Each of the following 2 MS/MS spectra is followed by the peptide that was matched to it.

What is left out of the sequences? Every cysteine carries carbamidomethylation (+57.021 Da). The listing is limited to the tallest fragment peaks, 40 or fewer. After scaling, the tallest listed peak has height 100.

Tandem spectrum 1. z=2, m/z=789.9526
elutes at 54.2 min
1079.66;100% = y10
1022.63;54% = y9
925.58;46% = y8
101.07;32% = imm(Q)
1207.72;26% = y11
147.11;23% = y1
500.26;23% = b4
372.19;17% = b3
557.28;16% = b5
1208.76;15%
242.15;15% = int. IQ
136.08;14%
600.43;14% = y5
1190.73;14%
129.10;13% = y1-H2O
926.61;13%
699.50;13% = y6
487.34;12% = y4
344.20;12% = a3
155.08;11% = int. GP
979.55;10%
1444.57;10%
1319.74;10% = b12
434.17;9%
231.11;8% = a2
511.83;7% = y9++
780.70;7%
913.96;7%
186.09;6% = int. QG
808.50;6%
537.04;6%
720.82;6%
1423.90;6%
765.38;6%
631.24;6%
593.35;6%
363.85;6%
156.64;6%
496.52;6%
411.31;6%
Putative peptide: (-17.03)-QFIQGPPEVIRALK, 99%

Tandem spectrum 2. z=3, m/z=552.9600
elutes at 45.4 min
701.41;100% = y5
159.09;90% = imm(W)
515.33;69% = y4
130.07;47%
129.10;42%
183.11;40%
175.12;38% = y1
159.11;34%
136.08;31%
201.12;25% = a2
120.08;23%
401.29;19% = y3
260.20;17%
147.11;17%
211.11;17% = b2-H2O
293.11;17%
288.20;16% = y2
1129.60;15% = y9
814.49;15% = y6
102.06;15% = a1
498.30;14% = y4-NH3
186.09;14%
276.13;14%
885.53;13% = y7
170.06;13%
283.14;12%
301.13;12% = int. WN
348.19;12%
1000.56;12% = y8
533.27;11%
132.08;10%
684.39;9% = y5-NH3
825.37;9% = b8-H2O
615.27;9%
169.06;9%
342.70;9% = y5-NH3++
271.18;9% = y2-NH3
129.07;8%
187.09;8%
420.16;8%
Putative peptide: (+42.01)-SVNGKEDAIWNLLR, 99%

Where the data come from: Sample species: Homo sapiens. Cleavage enzyme: trypsin. The fragments were produced by HCD.